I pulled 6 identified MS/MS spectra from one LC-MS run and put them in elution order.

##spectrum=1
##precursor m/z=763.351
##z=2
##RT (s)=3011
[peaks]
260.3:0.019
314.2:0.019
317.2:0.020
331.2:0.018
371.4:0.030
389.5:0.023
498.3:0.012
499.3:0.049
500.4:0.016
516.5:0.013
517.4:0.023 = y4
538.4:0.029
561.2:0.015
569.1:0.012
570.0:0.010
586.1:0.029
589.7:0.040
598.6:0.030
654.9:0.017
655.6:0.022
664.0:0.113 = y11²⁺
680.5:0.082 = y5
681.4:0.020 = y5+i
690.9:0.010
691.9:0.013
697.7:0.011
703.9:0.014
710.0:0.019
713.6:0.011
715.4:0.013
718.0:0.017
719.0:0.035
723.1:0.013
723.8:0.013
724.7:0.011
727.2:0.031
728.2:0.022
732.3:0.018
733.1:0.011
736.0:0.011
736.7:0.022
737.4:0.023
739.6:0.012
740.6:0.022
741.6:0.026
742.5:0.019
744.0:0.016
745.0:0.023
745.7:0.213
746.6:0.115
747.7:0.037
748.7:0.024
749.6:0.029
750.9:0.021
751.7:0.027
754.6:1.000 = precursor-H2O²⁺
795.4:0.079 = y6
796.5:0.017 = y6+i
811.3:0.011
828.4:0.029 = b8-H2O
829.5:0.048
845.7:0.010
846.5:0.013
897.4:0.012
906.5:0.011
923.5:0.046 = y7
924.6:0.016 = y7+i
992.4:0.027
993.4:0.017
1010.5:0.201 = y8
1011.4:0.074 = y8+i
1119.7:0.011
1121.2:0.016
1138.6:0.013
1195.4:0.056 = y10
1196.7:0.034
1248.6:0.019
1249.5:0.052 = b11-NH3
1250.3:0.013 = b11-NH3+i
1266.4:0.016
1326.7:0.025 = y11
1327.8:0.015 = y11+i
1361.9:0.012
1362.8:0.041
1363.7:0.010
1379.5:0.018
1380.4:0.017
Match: QAMGQSQDYQELK (prob. 0.99)
Mods: none
Explained intensity: 52%

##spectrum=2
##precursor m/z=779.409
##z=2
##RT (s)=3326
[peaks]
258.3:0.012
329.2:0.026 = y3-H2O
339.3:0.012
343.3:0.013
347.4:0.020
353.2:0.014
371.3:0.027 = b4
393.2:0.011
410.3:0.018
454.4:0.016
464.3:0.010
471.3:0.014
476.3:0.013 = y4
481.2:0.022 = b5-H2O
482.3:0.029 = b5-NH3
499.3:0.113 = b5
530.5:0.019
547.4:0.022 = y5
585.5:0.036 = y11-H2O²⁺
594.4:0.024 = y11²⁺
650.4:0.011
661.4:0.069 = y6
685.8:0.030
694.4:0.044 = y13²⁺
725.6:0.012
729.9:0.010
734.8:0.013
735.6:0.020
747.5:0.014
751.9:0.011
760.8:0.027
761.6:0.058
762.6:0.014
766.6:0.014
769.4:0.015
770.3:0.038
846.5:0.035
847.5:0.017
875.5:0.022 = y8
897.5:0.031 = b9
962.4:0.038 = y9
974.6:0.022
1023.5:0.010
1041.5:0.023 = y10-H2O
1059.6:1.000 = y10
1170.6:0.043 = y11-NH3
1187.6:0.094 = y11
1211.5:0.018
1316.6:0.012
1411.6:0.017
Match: VAAEQPSTLNAESIK (prob. 0.99)
Mods: none
Explained intensity: 74%

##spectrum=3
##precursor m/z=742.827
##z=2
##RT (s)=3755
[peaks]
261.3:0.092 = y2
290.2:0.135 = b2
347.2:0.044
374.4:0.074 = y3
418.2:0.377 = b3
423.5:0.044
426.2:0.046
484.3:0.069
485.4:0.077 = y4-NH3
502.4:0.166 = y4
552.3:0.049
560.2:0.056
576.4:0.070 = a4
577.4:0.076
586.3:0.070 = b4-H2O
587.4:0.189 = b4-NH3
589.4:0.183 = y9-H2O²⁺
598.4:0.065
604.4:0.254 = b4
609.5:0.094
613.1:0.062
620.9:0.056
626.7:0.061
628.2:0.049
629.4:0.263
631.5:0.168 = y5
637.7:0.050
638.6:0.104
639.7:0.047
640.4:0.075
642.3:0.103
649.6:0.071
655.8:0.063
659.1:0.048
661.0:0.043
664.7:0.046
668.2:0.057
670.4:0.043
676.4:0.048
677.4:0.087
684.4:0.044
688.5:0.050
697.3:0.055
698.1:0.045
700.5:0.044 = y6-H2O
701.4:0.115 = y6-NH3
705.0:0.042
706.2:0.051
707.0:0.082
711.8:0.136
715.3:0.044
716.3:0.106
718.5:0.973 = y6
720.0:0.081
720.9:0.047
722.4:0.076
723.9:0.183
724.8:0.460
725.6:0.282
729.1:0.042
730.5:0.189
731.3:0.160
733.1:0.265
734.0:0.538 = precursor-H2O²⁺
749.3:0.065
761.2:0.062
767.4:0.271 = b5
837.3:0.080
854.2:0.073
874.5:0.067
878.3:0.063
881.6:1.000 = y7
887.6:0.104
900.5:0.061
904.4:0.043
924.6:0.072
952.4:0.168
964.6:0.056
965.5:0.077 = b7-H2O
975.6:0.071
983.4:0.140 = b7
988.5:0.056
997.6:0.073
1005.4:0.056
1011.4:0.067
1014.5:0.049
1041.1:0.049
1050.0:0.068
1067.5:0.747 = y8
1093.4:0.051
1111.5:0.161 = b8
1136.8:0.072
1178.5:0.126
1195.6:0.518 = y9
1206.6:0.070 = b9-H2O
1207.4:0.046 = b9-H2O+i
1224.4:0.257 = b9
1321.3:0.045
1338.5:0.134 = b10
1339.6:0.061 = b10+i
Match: C[Carbamidomethyl]EQWYSEQLNK (prob. 0.99)
Mods: carbamidomethylation on C1
Explained intensity: 54%

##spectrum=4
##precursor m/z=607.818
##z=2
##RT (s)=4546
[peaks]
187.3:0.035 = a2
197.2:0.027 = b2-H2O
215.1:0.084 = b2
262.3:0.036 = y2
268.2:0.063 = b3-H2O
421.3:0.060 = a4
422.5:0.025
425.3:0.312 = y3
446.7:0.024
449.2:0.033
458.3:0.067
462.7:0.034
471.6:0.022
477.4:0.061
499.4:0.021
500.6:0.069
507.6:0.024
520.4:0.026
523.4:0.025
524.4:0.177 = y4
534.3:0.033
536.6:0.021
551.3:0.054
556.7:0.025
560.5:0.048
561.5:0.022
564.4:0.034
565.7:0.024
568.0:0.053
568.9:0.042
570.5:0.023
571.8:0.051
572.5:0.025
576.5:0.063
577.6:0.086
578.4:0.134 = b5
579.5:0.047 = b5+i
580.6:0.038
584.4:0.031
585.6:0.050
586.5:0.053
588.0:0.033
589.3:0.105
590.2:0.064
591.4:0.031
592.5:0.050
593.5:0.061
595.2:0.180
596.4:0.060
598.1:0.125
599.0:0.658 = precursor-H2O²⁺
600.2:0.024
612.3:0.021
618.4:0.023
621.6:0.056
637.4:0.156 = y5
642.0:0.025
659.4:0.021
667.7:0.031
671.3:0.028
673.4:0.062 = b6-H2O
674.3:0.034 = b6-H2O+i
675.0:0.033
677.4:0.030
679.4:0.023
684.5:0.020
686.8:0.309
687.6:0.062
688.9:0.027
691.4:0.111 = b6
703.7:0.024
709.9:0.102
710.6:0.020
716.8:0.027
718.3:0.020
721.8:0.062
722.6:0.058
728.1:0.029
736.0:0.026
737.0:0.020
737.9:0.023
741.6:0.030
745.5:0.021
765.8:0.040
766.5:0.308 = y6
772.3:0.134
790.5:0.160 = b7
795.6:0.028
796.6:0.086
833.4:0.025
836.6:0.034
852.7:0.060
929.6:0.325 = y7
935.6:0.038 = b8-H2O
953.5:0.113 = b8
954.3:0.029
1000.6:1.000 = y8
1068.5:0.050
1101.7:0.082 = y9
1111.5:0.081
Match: LTAYELVYDK (prob. 0.99)
Mods: none
Explained intensity: 52%

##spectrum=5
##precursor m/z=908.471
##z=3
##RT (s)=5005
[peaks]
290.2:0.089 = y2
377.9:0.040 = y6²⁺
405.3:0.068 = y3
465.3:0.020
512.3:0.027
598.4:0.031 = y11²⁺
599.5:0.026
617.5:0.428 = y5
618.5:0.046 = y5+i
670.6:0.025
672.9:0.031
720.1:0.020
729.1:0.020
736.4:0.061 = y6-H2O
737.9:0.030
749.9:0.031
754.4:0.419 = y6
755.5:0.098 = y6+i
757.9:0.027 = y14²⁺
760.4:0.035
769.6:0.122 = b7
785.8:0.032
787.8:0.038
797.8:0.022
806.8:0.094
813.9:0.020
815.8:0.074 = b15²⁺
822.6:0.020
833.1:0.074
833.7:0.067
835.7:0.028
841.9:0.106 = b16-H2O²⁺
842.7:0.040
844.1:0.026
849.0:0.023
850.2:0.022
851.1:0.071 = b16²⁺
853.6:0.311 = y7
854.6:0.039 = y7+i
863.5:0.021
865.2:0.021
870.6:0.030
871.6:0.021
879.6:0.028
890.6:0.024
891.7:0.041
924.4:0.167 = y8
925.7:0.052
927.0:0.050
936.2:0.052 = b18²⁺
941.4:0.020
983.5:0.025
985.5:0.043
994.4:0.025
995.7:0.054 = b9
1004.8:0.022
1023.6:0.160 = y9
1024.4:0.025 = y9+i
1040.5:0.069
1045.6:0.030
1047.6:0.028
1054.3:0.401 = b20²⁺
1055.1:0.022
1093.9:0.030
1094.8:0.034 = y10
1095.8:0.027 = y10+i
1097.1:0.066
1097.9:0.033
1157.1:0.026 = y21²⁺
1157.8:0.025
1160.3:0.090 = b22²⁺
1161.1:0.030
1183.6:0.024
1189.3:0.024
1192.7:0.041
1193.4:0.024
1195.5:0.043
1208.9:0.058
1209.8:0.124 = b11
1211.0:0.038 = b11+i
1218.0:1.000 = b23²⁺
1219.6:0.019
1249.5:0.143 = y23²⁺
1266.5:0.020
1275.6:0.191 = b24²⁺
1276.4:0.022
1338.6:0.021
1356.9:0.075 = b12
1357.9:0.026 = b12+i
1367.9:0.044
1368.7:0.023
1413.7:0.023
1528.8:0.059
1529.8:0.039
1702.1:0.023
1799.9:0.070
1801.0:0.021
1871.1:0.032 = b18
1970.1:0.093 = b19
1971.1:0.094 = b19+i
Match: LIIATTRPETIFGDTAVAVHPDDDR (prob. 0.99)
Mods: none
Explained intensity: 70%

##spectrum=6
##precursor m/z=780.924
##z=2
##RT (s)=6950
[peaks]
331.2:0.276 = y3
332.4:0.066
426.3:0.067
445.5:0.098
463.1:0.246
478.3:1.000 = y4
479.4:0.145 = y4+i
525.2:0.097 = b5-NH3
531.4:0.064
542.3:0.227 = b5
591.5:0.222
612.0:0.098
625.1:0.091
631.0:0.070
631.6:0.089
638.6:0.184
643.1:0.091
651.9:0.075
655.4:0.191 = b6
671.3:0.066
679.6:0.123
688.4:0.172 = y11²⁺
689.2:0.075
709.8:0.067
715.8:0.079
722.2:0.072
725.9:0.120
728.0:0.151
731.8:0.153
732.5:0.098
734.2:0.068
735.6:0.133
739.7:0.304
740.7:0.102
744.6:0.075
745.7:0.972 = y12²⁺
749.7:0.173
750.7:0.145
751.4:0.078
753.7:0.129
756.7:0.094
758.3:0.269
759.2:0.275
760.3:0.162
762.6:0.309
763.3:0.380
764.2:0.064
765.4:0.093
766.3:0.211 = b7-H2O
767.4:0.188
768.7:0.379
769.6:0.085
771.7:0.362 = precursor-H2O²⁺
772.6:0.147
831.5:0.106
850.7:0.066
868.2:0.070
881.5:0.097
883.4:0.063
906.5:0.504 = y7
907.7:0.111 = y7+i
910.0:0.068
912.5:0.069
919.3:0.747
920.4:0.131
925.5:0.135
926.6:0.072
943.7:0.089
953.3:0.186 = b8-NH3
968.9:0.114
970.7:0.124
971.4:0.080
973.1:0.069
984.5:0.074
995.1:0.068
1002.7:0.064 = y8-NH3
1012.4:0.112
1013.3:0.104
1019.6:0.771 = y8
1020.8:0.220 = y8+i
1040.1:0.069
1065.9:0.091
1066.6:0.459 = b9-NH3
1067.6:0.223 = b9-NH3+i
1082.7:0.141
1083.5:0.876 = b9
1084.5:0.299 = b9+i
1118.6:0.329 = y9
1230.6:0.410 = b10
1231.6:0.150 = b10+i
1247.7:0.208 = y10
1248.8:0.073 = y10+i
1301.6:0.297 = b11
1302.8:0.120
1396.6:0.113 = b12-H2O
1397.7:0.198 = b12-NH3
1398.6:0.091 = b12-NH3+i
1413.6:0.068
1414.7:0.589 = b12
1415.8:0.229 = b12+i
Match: ANQEVLEWLFALK (prob. 0.99)
Mods: none
Explained intensity: 53%

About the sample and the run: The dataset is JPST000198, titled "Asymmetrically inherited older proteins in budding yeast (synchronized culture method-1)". The material is from Saccharomyces cerevisiae. Recorded for this sample: material: mother cells; treatment: alpha-factor synchronization; time: one cell cycle after G1 release; fraction: fraction 4. The peptides result from digestion with trypsin. Which instrument? LTQ Orbitrap. Expect fragment mass errors of up to 0.5 m/z.